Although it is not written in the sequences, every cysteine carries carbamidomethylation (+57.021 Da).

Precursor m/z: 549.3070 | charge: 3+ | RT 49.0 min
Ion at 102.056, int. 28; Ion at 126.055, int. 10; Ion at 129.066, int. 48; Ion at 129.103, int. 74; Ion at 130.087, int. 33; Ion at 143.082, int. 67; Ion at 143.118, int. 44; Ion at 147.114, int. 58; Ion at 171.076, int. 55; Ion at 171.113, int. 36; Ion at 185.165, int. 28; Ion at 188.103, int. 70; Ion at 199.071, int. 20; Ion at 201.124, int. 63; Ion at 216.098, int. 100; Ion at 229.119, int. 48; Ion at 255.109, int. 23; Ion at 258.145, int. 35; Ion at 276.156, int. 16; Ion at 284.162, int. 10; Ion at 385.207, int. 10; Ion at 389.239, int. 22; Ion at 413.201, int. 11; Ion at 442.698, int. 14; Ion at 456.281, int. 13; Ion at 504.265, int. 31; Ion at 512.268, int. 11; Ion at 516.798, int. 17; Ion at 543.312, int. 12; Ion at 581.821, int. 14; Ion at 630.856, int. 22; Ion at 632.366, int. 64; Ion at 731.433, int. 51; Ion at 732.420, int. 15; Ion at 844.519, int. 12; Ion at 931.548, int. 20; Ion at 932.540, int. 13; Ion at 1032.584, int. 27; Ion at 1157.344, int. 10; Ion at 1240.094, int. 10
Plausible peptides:
* NTGIVETSIVKDIEK (near certain, 99%)
Modifications: none
Formula: C71H124N18O26
Monoisotopic mass: 1644.8934 Da
Matched intensity: 73%
Backbone bonds with an ion: 11 of 14
From protein: Flagellin (HMPREF9195_00385, A0AA87NND2)
Location: 15-29
Neutral mass: 1644.899 Da
Order taken from the database: N1-T2, G3-I4, V5-E6
Fragment ions: [(102.056, "imm E"), (129.103, "y(1)-H2O"), (130.087, "y(1)-NH3"), (143.118, "internal GI-CO"), (147.114, "y(1)"), (171.113, "internal GI"), (188.103, "a(2)"), (199.071, "b(2)-NH3"), (201.124, "internal SI"), (216.098, "b(2)"), (229.119, "internal VE"), (255.109, "b(3)-H2O"), (258.145, "y(2)-H2O"), (276.156, "y(2)"), (389.239, "y(3)"), (456.281, "internal IVKD"), (504.265, "y(4)"), (516.798, "y(9)++"), (630.856, "y(11)++"), (632.366, "y(5)"), (731.433, "y(6)"), (844.519, "y(7)"), (931.548, "y(8)"), (1032.584, "y(9)")]

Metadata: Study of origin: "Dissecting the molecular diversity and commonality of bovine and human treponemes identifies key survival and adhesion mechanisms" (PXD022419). Sample conditions: material: cell pellet. The proteins underwent trypsin digestion. Instrument of acquisition: Q Exactive.